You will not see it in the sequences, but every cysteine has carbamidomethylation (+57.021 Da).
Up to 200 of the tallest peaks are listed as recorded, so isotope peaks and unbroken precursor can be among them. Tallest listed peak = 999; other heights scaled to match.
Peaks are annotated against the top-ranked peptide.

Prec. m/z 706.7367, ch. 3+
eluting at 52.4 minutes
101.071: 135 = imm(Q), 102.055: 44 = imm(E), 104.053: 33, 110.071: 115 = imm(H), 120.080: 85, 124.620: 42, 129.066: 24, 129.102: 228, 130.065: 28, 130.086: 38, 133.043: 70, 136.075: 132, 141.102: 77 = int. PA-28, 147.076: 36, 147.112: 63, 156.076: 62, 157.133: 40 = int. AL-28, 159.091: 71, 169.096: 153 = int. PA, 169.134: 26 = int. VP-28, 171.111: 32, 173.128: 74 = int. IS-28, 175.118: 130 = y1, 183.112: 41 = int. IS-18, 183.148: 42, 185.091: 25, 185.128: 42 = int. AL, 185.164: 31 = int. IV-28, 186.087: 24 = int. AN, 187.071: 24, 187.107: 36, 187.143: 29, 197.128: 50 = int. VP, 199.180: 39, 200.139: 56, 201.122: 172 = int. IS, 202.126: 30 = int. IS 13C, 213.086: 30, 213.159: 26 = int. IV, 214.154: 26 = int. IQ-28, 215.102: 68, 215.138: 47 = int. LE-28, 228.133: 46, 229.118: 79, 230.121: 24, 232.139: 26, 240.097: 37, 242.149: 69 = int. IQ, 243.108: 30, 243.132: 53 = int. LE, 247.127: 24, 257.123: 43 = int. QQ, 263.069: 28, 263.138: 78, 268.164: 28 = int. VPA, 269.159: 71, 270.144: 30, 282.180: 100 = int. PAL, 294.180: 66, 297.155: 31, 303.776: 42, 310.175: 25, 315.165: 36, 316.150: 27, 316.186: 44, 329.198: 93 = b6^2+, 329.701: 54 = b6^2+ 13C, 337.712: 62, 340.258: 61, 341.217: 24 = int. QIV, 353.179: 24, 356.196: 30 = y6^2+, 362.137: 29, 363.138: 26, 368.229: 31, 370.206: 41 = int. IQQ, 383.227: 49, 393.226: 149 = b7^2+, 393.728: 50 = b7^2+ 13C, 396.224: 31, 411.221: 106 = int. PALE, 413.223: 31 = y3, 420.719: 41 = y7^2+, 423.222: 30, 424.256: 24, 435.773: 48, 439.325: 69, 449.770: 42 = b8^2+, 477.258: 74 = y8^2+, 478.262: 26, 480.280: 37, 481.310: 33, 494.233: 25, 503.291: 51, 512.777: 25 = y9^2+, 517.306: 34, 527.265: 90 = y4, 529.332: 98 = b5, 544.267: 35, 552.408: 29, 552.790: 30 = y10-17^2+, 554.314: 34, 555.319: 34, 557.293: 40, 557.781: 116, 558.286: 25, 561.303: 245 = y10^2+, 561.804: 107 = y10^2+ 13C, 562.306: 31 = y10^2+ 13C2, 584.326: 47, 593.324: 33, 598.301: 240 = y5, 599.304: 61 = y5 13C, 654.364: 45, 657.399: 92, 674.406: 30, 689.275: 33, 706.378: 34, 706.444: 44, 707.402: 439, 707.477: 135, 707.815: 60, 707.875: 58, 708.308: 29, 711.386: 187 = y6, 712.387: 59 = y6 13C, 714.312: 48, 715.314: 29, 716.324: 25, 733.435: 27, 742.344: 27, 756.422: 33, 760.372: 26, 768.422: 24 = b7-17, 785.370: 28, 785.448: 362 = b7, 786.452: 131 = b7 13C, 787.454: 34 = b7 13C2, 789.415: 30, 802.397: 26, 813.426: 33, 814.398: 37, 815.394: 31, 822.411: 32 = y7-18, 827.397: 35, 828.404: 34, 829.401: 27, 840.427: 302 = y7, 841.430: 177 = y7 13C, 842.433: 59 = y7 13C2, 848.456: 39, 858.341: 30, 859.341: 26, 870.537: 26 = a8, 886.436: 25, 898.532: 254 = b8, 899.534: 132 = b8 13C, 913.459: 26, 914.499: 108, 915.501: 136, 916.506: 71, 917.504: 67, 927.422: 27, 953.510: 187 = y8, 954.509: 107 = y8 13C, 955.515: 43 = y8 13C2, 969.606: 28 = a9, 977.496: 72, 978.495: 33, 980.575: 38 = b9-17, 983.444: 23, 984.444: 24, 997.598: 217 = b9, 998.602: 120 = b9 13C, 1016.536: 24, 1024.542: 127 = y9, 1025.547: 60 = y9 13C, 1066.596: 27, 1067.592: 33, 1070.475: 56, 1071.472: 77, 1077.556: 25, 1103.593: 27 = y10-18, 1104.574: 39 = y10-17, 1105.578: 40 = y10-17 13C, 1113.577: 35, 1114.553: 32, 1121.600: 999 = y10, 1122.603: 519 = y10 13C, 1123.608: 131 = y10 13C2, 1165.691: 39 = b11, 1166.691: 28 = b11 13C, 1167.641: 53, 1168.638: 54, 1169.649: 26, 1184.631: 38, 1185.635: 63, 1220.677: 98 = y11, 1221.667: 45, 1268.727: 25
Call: KISSIQQIVPALELANTHR
Reliability: 0.99
Calculated monoisotopic mass: 2117.1957 Da
Share of listed intensity explained: 57%
Cleavages seen: 13 of 18
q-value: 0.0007
Protein: 60 kDa heat shock protein, mitochondrial-like (LOC116296731, A0A6P8HZE9)

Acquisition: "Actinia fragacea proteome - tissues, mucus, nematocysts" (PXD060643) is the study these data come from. Sample from Actinia fragacea. Sample conditions: extract: SDT buffer protein extract, trypsin digest. Protein cleavage by trypsin. Instrument: Q Exactive HF (fragmentation by HCD).